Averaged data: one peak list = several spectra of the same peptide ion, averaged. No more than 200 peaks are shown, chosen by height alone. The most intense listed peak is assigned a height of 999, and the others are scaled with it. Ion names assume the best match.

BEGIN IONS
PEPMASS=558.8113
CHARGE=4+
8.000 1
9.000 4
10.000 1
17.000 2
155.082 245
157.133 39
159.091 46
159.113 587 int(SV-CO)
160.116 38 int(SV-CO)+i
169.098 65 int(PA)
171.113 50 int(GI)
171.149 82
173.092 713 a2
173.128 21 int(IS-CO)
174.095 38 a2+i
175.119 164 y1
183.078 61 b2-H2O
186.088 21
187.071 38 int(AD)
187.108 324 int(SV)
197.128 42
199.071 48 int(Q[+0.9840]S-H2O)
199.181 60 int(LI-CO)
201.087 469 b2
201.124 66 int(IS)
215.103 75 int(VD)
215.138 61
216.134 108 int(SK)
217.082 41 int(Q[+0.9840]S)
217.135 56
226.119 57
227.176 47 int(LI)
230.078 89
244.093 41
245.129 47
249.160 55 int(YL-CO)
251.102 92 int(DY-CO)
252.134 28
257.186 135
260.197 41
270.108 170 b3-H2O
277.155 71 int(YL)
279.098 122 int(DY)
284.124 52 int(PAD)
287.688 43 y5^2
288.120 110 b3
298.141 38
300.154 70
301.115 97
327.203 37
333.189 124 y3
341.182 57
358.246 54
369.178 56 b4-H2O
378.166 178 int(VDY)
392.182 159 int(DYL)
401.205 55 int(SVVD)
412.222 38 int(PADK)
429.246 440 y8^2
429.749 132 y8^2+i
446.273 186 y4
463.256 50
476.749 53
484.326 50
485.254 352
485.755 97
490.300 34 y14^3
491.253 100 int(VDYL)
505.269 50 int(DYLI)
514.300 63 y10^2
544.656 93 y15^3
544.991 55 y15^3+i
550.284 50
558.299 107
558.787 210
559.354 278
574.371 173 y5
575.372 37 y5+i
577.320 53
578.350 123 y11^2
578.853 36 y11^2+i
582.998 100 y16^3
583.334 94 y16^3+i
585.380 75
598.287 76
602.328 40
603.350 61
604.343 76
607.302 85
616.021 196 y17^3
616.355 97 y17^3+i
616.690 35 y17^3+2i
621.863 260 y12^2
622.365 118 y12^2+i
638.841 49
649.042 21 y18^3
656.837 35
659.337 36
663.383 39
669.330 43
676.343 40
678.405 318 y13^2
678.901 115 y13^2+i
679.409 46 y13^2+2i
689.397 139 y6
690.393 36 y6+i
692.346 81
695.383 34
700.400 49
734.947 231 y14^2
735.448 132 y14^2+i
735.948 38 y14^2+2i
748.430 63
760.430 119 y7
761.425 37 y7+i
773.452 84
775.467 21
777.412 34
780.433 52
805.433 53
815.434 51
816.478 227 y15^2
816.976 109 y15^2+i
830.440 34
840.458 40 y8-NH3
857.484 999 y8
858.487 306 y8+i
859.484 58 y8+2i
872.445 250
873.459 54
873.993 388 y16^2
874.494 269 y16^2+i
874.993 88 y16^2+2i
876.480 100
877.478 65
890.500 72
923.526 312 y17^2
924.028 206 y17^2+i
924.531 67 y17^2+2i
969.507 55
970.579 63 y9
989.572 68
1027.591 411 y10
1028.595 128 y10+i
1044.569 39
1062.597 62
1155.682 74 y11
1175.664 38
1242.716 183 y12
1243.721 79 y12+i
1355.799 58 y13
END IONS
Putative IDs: {"AQ[+0.9840]SVVDYLISKGIPADKISAR": 0.99}
Modified residues: deamidation on Q2
Monoisotopic mass: 2231.2161 Da
Bond coverage: 18 of 20
Protein match: Outer membrane protein A (ompA, P0A910)
Taxon: Escherichia coli
Order not shown by the fragments: A1-Q2, S19-A20

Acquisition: Sample: Escherichia coli. Fragmented using HCD.